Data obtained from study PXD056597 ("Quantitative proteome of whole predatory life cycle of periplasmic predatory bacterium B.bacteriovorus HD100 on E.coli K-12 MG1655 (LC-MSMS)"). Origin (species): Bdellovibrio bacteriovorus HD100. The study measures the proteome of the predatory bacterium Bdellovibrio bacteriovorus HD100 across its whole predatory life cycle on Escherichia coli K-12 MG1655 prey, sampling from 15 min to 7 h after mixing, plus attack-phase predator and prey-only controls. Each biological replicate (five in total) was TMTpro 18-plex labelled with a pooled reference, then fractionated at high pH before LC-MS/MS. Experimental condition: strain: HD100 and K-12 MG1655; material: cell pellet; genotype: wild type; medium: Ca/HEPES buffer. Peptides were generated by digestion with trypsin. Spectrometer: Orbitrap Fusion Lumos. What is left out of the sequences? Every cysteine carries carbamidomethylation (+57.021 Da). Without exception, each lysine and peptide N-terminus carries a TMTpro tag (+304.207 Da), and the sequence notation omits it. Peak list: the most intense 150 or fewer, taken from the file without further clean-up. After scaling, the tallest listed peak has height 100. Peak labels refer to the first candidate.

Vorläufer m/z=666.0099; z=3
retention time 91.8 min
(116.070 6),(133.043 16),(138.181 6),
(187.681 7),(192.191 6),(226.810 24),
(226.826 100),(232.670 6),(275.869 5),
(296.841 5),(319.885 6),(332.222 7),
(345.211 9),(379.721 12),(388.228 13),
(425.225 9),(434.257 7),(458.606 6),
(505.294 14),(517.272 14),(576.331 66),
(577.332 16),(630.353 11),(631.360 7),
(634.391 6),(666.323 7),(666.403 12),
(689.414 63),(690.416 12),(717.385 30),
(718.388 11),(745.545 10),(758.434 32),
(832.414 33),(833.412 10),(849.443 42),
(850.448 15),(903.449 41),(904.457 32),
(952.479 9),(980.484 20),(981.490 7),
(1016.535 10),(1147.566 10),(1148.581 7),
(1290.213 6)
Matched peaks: 388.228 [y4] | 517.272 [y5 +E] | 630.353 [y6 +I] | 717.385 [y7 +S] | 832.414 [y8 +D] | 903.449 [y9 +A] | 1016.535 [y10 +L] | 1147.566 [y11 +M] | 434.257 [b1 +E] | 505.294 [b2 +A] | 576.331 [b3 +A] | 689.414 [b4 +L] | 849.443 [b5 +C] | 980.484 [b6 +M] | 133.043 [imm(C(cam))] | 577.332 [b3 isotope] | 631.360 [y6 isotope] | 690.416 [b4 isotope] | 718.388 [y7 isotope] | 833.412 [y8 isotope] | 850.448 [b5 isotope] | 904.457 [y9 isotope] | 981.490 [b6 isotope]
Best hit: EAALCMLADSIEAAAR (very strong, 99%)
Modifications: only the fixed ones
Chemical formula: C77[13C]7H143N21[15N]2O28S2
Error: -0.6 ppm
Bond coverage: 12 of 15
Protein match: Membrane protein containing HD superfamily hydrolase domain (Bd1486, Q6MMY4)
Position in protein: 712-727
Stretches of unproven order: A13-R16